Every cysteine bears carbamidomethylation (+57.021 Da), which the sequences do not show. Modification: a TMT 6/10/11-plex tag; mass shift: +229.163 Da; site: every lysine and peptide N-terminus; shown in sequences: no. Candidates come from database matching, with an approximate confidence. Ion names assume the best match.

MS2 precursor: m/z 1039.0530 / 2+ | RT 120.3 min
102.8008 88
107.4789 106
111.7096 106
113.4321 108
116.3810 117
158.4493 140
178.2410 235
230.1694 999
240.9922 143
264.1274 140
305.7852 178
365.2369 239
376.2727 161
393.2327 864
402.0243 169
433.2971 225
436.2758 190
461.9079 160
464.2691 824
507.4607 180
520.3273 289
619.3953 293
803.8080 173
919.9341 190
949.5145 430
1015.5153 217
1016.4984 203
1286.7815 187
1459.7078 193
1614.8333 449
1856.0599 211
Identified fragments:
  230.1694 cleaved tag
  365.2369 a1
  376.2727 y1
  393.2327 b1
  433.2971 y2
  436.2758 a2
  464.2691 b2
  520.3273 y3
  619.3953 y4
  949.5145 y8
  1015.5153 b7
Shortlist:
1. YAPSGFYIASGDVSGK - 0.99
Modifications: only the fixed ones
Calculated mass: 2076.0934 Da
Intensity explained: 58%
Bonds covered: 8 of 15
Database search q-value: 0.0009
Organism: Felis catus
Measured neutral mass: 2076.091 Da

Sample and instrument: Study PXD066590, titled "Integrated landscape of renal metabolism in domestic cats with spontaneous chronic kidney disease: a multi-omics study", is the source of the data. Organism: Felis catus. The proteins underwent trypsin digestion. Instrument | Orbitrap Fusion Lumos.